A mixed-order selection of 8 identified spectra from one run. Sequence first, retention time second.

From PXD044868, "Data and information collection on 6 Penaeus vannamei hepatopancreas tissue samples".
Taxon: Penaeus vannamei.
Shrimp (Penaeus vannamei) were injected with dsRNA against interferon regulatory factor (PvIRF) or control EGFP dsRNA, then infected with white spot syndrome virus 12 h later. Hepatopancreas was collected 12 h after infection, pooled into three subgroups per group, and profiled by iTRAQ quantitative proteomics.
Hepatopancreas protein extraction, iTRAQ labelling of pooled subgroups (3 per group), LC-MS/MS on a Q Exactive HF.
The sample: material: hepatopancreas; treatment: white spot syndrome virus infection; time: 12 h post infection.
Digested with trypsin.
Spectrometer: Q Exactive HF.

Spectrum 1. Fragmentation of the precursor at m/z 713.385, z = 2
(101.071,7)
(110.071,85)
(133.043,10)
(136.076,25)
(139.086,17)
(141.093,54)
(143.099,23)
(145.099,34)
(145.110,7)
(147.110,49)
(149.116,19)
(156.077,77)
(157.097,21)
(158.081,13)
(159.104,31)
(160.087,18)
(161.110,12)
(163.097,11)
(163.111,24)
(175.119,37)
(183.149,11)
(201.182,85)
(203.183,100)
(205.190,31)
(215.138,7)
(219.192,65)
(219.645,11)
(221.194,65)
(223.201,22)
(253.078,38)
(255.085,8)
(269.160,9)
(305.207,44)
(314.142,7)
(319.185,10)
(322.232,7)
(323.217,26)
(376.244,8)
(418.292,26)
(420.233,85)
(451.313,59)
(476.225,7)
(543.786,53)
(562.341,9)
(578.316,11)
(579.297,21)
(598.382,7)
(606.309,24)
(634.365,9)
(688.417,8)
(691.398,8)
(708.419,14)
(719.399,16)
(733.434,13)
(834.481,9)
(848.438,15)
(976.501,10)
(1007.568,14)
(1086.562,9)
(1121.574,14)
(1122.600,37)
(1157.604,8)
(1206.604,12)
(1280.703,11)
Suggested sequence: (itraq8)-ISEVTHDAIH, probability 99%
Ions assigned:
(101.071,7) ?
(110.071,85) Imm-H
(133.043,10) ?
(136.076,25) ?
(139.086,17) ?
(141.093,54) ?
(143.099,23) ?
(145.099,34) ?
(145.110,7) ?
(147.110,49) ?
(149.116,19) ?
(156.077,77) y1
(157.097,21) ?
(158.081,13) ?
(159.104,31) ?
(160.087,18) ?
(161.110,12) ?
(163.097,11) ?
(163.111,24) ?
(175.119,37) ?
(183.149,11) ?
(201.182,85) ?
(203.183,100) ?
(205.190,31) ?
(215.138,7) ?
(219.192,65) ?
(219.645,11) ?
(221.194,65) ?
(223.201,22) ?
(253.078,38) ?
(255.085,8) ?
(269.160,9) y2
(305.207,44) ?
(314.142,7) ?
(319.185,10) ?
(322.232,7) ?
(323.217,26) ?
(376.244,8) ?
(418.292,26) b1
(420.233,85) ?
(451.313,59) ?
(476.225,7) ?
(543.786,53) b7++
(562.341,9) ?
(578.316,11) ?
(579.297,21) b8++
(598.382,7) ?
(606.309,24) ?
(634.365,9) b3
(688.417,8) ?
(691.398,8) ?
(708.419,14) ?
(719.399,16) ?
(733.434,13) b4
(834.481,9) b5
(848.438,15) ?
(976.501,10) ?
(1007.568,14) ?
(1086.562,9) b7
(1121.574,14) ?
(1122.600,37) ?
(1157.604,8) b8
(1206.604,12) ?
(1280.703,11) ?
Recorded at 33.7 min

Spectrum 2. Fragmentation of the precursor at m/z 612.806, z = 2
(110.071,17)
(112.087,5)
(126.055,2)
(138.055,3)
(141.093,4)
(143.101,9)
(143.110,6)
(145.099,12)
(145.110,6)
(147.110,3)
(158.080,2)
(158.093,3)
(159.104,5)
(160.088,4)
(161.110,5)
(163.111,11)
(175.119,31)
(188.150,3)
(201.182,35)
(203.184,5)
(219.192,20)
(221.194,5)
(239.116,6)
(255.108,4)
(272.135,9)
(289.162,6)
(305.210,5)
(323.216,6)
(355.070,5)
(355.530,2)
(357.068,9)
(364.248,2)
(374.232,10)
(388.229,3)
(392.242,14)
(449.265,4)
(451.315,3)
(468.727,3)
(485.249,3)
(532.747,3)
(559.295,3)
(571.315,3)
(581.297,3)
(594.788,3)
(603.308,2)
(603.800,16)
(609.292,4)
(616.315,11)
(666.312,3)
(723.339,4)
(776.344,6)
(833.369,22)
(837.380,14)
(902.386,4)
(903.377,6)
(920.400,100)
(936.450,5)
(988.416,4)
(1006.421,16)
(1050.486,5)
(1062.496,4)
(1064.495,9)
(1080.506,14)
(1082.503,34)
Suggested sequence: (itraq8)-SGC(cam)GGNVNR, probability 99%
Ions assigned:
(110.071,17) ?
(112.087,5) Imm-R-NH3
(126.055,2) ?
(138.055,3) ?
(141.093,4) ?
(143.101,9) ?
(143.110,6) ?
(145.099,12) ?
(145.110,6) ?
(147.110,3) ?
(158.080,2) ?
(158.093,3) y1-NH3
(159.104,5) ?
(160.088,4) ?
(161.110,5) ?
(163.111,11) ?
(175.119,31) y1
(188.150,3) ?
(201.182,35) ?
(203.184,5) ?
(219.192,20) ?
(221.194,5) ?
(239.116,6) ?
(255.108,4) ?
(272.135,9) y2-NH3
(289.162,6) y2
(305.210,5) whole tag
(323.216,6) ?
(355.070,5) ?
(355.530,2) ?
(357.068,9) ?
(364.248,2) a1
(374.232,10) ?
(388.229,3) y3
(392.242,14) b1
(449.265,4) b2
(451.315,3) ?
(468.727,3) ?
(485.249,3) y4-NH3
(532.747,3) ?
(559.295,3) y5
(571.315,3) ?
(581.297,3) a3
(594.788,3) ?
(603.308,2) ?
(603.800,16) precursor-H2O++
(609.292,4) b3
(616.315,11) y6
(666.312,3) b4
(723.339,4) b5
(776.344,6) y7
(833.369,22) y8
(837.380,14) b6
(902.386,4) ?
(903.377,6) ?
(920.400,100) ?
(936.450,5) b7
(988.416,4) ?
(1006.421,16) ?
(1050.486,5) b8
(1062.496,4) ?
(1064.495,9) ?
(1080.506,14) ?
(1082.503,34) ?
Recorded at 12.9 min

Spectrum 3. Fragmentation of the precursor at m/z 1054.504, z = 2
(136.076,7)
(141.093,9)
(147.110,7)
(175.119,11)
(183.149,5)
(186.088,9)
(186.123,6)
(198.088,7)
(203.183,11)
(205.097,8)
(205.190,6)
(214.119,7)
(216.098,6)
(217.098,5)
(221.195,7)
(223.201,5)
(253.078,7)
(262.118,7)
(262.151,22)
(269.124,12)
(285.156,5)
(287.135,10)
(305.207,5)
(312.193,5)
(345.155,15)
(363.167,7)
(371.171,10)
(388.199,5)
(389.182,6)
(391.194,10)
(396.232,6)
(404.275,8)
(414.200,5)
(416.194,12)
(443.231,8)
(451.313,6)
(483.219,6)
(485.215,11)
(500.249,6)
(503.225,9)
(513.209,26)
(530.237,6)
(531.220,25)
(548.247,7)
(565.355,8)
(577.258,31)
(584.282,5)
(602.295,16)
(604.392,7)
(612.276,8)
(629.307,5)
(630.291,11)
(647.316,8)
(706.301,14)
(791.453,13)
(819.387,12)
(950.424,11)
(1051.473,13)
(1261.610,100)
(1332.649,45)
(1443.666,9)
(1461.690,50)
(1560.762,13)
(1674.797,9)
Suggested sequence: FGGTANVEAPLTMIEGEESR, probability 99%
Ions assigned:
(136.076,7) ?
(141.093,9) ?
(147.110,7) ?
(175.119,11) y1
(183.149,5) ?
(186.088,9) internal-AN
(186.123,6) internal-NV-CO
(198.088,7) internal-GGT-H2O
(203.183,11) ?
(205.097,8) b2
(205.190,6) ?
(214.119,7) internal-NV
(216.098,6) internal-GGT
(217.098,5) ?
(221.195,7) ?
(223.201,5) ?
(253.078,7) ?
(262.118,7) b3
(262.151,22) y2
(269.124,12) internal-TAN-H2O
(285.156,5) internal-ANV
(287.135,10) internal-TAN
(305.207,5) ?
(312.193,5) internal-PLT
(345.155,15) b4-H2O
(363.167,7) b4
(371.171,10) ?
(388.199,5) ?
(389.182,6) ?
(391.194,10) y3
(396.232,6) ?
(404.275,8) ?
(414.200,5) internal-ANVE
(416.194,12) b5-H2O
(443.231,8) internal-PLTM
(451.313,6) ?
(483.219,6) ?
(485.215,11) ?
(500.249,6) ?
(503.225,9) ?
(513.209,26) ?
(530.237,6) b6-H2O
(531.220,25) b6-NH3
(548.247,7) b6
(565.355,8) ?
(577.258,31) y5
(584.282,5) ?
(602.295,16) ?
(604.392,7) ?
(612.276,8) ?
(629.307,5) b7-H2O
(630.291,11) b7-NH3
(647.316,8) b7
(706.301,14) y6
(791.453,13) ?
(819.387,12) y7
(950.424,11) y8
(1051.473,13) y9
(1261.610,100) y11
(1332.649,45) y12
(1443.666,9) ?
(1461.690,50) y13
(1560.762,13) y14
(1674.797,9) y15
Recorded at 50.2 min

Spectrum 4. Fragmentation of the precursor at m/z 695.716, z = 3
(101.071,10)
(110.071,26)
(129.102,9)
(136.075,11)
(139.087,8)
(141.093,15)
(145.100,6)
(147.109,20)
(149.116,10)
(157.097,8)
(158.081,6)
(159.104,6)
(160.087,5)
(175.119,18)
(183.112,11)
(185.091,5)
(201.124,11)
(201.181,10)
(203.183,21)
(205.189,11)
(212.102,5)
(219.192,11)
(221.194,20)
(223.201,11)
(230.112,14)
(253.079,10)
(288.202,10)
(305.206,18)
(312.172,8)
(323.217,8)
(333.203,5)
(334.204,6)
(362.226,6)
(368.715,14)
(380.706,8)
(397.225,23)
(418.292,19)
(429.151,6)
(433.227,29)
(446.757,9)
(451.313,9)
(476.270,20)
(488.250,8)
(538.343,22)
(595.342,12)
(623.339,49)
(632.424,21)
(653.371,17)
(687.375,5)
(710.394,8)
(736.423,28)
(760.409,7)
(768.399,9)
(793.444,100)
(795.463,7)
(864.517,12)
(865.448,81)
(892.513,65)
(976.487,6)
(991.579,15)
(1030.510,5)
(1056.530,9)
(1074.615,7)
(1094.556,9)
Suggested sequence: (itraq8)-GNFIGVVTQPDDK(itraq8)S, probability 99%
Ions assigned:
(101.071,10) Imm-Q
(110.071,26) ?
(129.102,9) internal-GV-CO
(136.075,11) ?
(139.087,8) ?
(141.093,15) ?
(145.100,6) ?
(147.109,20) ?
(149.116,10) ?
(157.097,8) internal-GV
(158.081,6) ?
(159.104,6) ?
(160.087,5) ?
(175.119,18) ?
(183.112,11) internal-VT-H2O
(185.091,5) ?
(201.124,11) internal-VT
(201.181,10) ?
(203.183,21) ?
(205.189,11) ?
(212.102,5) internal-TQ-H2O
(219.192,11) ?
(221.194,20) ?
(223.201,11) ?
(230.112,14) internal-TQ
(253.079,10) ?
(288.202,10) ?
(305.206,18) ?
(312.172,8) ?
(323.217,8) ?
(333.203,5) ?
(334.204,6) ?
(362.226,6) b1
(368.715,14) ?
(380.706,8) ?
(397.225,23) ?
(418.292,19) ?
(429.151,6) ?
(433.227,29) y5++
(446.757,9) ?
(451.313,9) ?
(476.270,20) b2
(488.250,8) y6-H2O++
(538.343,22) y2
(595.342,12) a3
(623.339,49) b3
(632.424,21) ?
(653.371,17) y3
(687.375,5) ?
(710.394,8) ?
(736.423,28) b4
(760.409,7) internal-PDDK(itraq8)
(768.399,9) y4
(793.444,100) b5
(795.463,7) ?
(864.517,12) a6
(865.448,81) y5
(892.513,65) b6
(976.487,6) y6-NH3
(991.579,15) b7
(1030.510,5) ?
(1056.530,9) ?
(1074.615,7) b8-H2O
(1094.556,9) y7
Recorded at 39.5 min

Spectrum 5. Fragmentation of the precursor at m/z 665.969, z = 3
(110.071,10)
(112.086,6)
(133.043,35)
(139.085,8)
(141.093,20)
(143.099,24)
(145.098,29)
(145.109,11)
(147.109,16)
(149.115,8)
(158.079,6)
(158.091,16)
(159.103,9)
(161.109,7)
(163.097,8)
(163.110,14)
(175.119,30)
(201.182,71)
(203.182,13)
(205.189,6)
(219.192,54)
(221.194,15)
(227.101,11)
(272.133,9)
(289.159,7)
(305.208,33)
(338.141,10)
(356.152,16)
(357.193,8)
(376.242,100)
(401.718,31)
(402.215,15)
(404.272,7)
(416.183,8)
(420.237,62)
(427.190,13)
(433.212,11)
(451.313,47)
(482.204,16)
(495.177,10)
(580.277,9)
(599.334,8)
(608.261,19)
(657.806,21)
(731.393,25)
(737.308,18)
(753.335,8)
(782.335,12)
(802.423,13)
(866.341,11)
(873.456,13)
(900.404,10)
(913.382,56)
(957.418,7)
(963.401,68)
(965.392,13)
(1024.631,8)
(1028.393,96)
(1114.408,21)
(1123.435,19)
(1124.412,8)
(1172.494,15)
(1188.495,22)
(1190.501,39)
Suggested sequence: (itraq8)-APGSNAAC(cam)PEELC(cam)C(cam)R, probability 99%
Ions assigned:
(110.071,10) ?
(112.086,6) Imm-R-NH3
(133.043,35) Imm-C(cam)
(139.085,8) ?
(141.093,20) ?
(143.099,24) ?
(145.098,29) ?
(145.109,11) ?
(147.109,16) ?
(149.115,8) ?
(158.079,6) ?
(158.091,16) y1-NH3
(159.103,9) ?
(161.109,7) ?
(163.097,8) ?
(163.110,14) ?
(175.119,30) y1
(201.182,71) ?
(203.182,13) ?
(205.189,6) ?
(219.192,54) ?
(221.194,15) ?
(227.101,11) ?
(272.133,9) ?
(289.159,7) ?
(305.208,33) ?
(338.141,10) ?
(356.152,16) ?
(357.193,8) ?
(376.242,100) b1
(401.718,31) ?
(402.215,15) ?
(404.272,7) ?
(416.183,8) ?
(420.237,62) ?
(427.190,13) ?
(433.212,11) ?
(451.313,47) ?
(482.204,16) y7++
(495.177,10) y3
(580.277,9) ?
(599.334,8) b4-H2O
(608.261,19) y4
(657.806,21) ?
(731.393,25) b5
(737.308,18) y5
(753.335,8) ?
(782.335,12) ?
(802.423,13) b6
(866.341,11) y6
(873.456,13) b7
(900.404,10) ?
(913.382,56) ?
(957.418,7) ?
(963.401,68) y7
(965.392,13) ?
(1024.631,8) ?
(1028.393,96) ?
(1114.408,21) ?
(1123.435,19) y8
(1124.412,8) ?
(1172.494,15) ?
(1188.495,22) ?
(1190.501,39) ?
Recorded at 27.5 min

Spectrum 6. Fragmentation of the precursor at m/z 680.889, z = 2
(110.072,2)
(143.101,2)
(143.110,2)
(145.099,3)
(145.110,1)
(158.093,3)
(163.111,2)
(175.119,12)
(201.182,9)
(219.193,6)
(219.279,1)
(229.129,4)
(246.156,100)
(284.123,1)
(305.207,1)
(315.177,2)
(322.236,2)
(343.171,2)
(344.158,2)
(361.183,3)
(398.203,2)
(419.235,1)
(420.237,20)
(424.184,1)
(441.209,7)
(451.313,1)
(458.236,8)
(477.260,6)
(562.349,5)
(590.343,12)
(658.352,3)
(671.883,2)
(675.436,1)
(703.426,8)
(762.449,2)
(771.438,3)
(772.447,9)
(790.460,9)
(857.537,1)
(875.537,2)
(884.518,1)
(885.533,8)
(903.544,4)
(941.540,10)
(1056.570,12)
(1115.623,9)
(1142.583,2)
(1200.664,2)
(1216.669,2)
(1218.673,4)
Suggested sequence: (itraq8)-DGLLSIPN(deam)AR, probability 99%
Ions assigned:
(110.072,2) ?
(143.101,2) ?
(143.110,2) ?
(145.099,3) ?
(145.110,1) ?
(158.093,3) y1-NH3
(163.111,2) ?
(175.119,12) y1
(201.182,9) ?
(219.193,6) ?
(219.279,1) ?
(229.129,4) y2-NH3
(246.156,100) y2
(284.123,1) internal-PN(deam)A
(305.207,1) ?
(315.177,2) ?
(322.236,2) ?
(343.171,2) y3-H2O
(344.158,2) y3-NH3
(361.183,3) y3
(398.203,2) ?
(419.235,1) ?
(420.237,20) b1
(424.184,1) ?
(441.209,7) y4-NH3
(451.313,1) ?
(458.236,8) y4
(477.260,6) b2
(562.349,5) a3
(590.343,12) b3
(658.352,3) y6
(671.883,2) precursor-H2O++
(675.436,1) a4
(703.426,8) b4
(762.449,2) ?
(771.438,3) y7
(772.447,9) b5-H2O
(790.460,9) b5
(857.537,1) ?
(875.537,2) ?
(884.518,1) y8
(885.533,8) b6-H2O
(903.544,4) b6
(941.540,10) y9
(1056.570,12) ?
(1115.623,9) b8
(1142.583,2) ?
(1200.664,2) ?
(1216.669,2) ?
(1218.673,4) ?
Recorded at 41.1 min

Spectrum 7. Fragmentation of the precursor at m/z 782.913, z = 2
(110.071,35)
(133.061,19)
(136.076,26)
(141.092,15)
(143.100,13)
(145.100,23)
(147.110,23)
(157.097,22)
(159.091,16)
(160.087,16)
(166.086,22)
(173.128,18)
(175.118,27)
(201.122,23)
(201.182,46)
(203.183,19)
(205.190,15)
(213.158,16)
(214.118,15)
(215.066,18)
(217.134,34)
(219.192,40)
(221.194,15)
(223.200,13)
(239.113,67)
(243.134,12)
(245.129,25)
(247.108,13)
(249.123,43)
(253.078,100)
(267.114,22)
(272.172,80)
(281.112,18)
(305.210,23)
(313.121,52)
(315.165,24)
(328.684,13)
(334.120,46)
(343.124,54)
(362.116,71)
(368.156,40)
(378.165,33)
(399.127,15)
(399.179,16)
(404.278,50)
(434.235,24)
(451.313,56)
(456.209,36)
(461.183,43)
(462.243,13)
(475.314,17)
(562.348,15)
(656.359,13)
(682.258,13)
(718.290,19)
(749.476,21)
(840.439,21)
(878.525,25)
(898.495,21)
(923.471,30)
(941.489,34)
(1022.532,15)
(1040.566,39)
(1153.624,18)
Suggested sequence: (itraq8)-VASYDTVLVM(ox)F, probability 99%
Ions assigned:
(110.071,35) ?
(133.061,19) ?
(136.076,26) Imm-Y
(141.092,15) ?
(143.100,13) ?
(145.100,23) ?
(147.110,23) ?
(157.097,22) ?
(159.091,16) ?
(160.087,16) ?
(166.086,22) y1
(173.128,18) ?
(175.118,27) ?
(201.122,23) ?
(201.182,46) ?
(203.183,19) ?
(205.190,15) ?
(213.158,16) ?
(214.118,15) ?
(215.066,18) ?
(217.134,34) ?
(219.192,40) ?
(221.194,15) ?
(223.200,13) ?
(239.113,67) ?
(243.134,12) ?
(245.129,25) ?
(247.108,13) ?
(249.123,43) y2-CH4SO
(253.078,100) ?
(267.114,22) ?
(272.172,80) ?
(281.112,18) ?
(305.210,23) whole tag
(313.121,52) y2
(315.165,24) ?
(328.684,13) ?
(334.120,46) ?
(343.124,54) ?
(362.116,71) ?
(368.156,40) ?
(378.165,33) ?
(399.127,15) ?
(399.179,16) ?
(404.278,50) b1
(434.235,24) ?
(451.313,56) ?
(456.209,36) ?
(461.183,43) ?
(462.243,13) ?
(475.314,17) b2
(562.348,15) b3
(656.359,13) ?
(682.258,13) ?
(718.290,19) ?
(749.476,21) ?
(840.439,21) b5
(878.525,25) ?
(898.495,21) ?
(923.471,30) b6-H2O
(941.489,34) b6
(1022.532,15) b7-H2O
(1040.566,39) b7
(1153.624,18) b8
Recorded at 55.5 min

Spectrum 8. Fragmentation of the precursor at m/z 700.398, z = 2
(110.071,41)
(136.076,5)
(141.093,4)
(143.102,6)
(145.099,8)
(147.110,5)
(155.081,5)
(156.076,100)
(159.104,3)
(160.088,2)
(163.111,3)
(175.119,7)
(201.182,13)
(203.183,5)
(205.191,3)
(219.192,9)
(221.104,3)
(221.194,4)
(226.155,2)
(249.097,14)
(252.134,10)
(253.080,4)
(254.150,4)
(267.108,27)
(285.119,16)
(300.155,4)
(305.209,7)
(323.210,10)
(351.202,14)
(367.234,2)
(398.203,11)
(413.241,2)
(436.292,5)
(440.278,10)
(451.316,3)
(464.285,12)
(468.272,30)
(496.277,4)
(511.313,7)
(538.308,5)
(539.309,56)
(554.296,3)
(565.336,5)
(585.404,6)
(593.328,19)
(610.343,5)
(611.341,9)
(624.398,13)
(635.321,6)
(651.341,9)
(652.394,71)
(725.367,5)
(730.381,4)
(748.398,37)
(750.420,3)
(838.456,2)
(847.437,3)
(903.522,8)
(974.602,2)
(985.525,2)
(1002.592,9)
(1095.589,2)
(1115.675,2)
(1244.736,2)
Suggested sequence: (itraq8)-YALPPGVLEH, probability 99%
Ions assigned:
(110.071,41) Imm-H
(136.076,5) Imm-Y
(141.093,4) ?
(143.102,6) ?
(145.099,8) ?
(147.110,5) ?
(155.081,5) internal-PG
(156.076,100) y1
(159.104,3) ?
(160.088,2) ?
(163.111,3) ?
(175.119,7) ?
(201.182,13) ?
(203.183,5) ?
(205.191,3) ?
(219.192,9) ?
(221.104,3) ?
(221.194,4) ?
(226.155,2) ?
(249.097,14) ?
(252.134,10) internal-PPG
(253.080,4) ?
(254.150,4) internal-PGV
(267.108,27) y2-H2O
(285.119,16) y2
(300.155,4) ?
(305.209,7) ?
(323.210,10) ?
(351.202,14) internal-PPGV
(367.234,2) internal-PGVL
(398.203,11) y3
(413.241,2) ?
(436.292,5) ?
(440.278,10) a1
(451.316,3) ?
(464.285,12) internal-PPGVL
(468.272,30) b1
(496.277,4) internal-PGVLE
(511.313,7) a2
(538.308,5) ?
(539.309,56) b2
(554.296,3) y5
(565.336,5) ?
(585.404,6) ?
(593.328,19) internal-PPGVLE
(610.343,5) ?
(611.341,9) ?
(624.398,13) a3
(635.321,6) ?
(651.341,9) y6
(652.394,71) b3
(725.367,5) ?
(730.381,4) y7-H2O
(748.398,37) y7
(750.420,3) ?
(838.456,2) ?
(847.437,3) ?
(903.522,8) b6
(974.602,2) a7
(985.525,2) ?
(1002.592,9) b7
(1095.589,2) ?
(1115.675,2) b8
(1244.736,2) ?
Recorded at 41.8 min